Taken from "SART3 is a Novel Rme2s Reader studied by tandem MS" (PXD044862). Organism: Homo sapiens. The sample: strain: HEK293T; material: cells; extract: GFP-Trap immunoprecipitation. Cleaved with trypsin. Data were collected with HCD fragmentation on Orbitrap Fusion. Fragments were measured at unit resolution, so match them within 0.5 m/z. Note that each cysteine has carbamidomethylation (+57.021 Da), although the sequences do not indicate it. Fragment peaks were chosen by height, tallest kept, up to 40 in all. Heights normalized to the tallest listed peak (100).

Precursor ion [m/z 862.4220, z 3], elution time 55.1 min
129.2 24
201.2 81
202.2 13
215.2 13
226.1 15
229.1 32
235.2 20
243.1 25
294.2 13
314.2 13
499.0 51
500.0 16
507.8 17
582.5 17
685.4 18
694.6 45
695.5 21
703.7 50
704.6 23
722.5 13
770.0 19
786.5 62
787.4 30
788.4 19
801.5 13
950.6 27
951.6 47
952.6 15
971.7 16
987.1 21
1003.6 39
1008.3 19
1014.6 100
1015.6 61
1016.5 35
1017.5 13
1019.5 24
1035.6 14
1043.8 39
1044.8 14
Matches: not identified